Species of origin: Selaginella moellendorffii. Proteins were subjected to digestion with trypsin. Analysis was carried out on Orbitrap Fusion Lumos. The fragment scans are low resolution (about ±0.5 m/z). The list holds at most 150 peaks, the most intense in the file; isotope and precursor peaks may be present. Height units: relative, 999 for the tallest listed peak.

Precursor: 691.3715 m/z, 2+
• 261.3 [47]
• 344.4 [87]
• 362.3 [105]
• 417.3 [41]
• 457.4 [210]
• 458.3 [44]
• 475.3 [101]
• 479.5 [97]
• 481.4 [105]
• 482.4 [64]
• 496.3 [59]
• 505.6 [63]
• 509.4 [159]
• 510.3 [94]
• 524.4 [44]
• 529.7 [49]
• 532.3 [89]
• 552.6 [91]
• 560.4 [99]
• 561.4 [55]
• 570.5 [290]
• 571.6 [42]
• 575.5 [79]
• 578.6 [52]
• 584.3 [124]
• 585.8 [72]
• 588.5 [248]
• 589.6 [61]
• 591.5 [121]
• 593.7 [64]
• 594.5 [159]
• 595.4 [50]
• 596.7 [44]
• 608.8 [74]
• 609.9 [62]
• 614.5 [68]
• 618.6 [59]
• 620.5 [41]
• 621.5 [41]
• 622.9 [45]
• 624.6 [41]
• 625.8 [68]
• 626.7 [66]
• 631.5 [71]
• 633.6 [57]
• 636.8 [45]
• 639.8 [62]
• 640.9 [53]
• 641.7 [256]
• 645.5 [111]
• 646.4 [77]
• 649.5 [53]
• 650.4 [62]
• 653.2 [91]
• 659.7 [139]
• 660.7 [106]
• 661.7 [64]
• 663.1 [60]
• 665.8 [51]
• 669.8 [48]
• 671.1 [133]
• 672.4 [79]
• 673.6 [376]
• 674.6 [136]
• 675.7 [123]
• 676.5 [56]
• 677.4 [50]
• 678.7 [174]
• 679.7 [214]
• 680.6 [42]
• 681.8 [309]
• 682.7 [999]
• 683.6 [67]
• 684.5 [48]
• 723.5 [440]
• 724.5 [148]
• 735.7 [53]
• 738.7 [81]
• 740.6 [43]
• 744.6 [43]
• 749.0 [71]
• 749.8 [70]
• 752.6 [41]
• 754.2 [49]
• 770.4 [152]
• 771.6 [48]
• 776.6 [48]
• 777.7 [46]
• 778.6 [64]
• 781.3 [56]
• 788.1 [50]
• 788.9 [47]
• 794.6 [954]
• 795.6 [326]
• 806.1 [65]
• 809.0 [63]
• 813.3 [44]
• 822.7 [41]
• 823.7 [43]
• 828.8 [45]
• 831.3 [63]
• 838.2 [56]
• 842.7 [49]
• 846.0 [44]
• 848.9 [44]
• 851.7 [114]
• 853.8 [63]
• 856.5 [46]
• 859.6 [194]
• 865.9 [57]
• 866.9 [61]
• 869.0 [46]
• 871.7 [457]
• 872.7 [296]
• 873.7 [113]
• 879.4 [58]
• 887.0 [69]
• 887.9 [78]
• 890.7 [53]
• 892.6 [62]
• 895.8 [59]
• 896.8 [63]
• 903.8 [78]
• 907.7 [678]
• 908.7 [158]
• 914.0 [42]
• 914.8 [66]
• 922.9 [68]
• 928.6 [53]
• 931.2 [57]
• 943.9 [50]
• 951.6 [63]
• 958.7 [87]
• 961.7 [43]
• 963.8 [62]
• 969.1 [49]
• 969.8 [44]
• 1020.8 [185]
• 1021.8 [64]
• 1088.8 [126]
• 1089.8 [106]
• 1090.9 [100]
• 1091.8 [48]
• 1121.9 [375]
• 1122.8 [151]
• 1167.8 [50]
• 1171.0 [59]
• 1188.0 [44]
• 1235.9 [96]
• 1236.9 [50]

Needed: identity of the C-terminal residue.
It is lysine (K).

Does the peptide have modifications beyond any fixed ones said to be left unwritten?
Negative.

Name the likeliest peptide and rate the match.
FLTILAEDGQFK (99%)

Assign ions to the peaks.
- 682.7: parent-18^2+
- 794.6: y7
- 907.7: y8
- 723.5: y6
- 1121.9: y10
- 795.6: y7 iso1
- 570.5: b5-18
- 641.7: b6-18
- 588.5: b5
- 457.4: b4-18
- 1020.8: y9
- 594.5: y5
- 908.7: y8 iso1
- 1122.8: y10 iso1
- 724.5: y6 iso1
- 659.7: b6
- 1088.8: b10
- 1089.8: b10 iso1
- 362.3: b3 or y6^2+
- 475.3: b4
- 479.5: y4
- 1235.9: b11
- 344.4: b3-18
- 1021.8: y9 iso1
- 589.6: b5 iso1
- 1236.9: b11 iso1
- 595.4: y5 iso1
- 776.6: y7-18
- 261.3: b2
- 458.3: b4-18 iso1
- 571.6: b5-18 iso1

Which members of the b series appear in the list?
b2, b4, b5, b6, b10 and b11.

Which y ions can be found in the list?
y4, y5, y6, y7, y8, y9 and y10.

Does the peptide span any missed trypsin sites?
The peptide contains none.